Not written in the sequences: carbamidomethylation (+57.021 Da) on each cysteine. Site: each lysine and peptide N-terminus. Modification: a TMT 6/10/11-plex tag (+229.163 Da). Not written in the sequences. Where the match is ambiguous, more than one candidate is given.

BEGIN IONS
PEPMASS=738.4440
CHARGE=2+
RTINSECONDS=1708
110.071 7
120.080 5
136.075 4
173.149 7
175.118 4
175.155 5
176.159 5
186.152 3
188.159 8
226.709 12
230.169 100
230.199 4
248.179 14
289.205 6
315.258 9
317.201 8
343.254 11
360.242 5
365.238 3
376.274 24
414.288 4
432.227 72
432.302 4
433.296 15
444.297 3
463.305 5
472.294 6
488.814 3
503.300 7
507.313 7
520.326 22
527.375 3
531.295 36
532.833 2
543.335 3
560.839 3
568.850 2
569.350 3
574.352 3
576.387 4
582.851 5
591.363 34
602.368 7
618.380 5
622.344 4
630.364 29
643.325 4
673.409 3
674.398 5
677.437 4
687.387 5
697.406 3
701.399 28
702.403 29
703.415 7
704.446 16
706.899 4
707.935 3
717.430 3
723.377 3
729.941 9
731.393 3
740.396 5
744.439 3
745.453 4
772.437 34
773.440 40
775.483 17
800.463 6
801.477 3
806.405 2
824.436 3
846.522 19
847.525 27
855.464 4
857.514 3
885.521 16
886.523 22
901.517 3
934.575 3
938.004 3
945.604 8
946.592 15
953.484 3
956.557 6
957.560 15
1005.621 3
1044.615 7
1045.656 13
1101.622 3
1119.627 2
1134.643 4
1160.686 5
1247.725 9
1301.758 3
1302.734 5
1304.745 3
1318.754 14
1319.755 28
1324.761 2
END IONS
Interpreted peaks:
- 376.274: y1+
- 433.296: y2+
- 520.326: y3+
- 591.363: y4+
- 704.446: y5+
- 775.483: y6+
- 846.522: y7+
- 317.201: b1+
- 432.227: b2+
- 531.295: b3+
- 630.364: b4+
- 701.399: b5+
- 772.437: b6+
- 885.521: b7+
- 956.557: b8+
- 289.205: a1+
- 503.300: a3+
- 602.368: a4+
- 673.409: a5+
- 744.439: a6+
- 857.514: a7+
- 230.169: cleaved tag
Leading candidate: SDVVAAIASGK (prob. 0.99)
Modified residues: only the fixed ones
Monoisotopic mass: 1474.8761 Da
Precursor error: -1.8 ppm
Cleavages seen: 10 of 10
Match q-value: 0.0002
Order taken from the database: none

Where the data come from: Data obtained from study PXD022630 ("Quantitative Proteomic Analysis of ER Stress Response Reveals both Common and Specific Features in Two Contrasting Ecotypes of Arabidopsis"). The origin of the sample is Arabidopsis thaliana. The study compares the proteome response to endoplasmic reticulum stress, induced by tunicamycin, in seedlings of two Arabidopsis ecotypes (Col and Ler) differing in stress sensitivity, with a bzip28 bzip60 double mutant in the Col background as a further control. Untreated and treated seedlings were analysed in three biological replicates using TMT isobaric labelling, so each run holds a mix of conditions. Sample details: material: whole seedlings. The digest was prepared with trypsin. The measurements used Q Exactive as the mass spectrometer and HCD for fragmentation.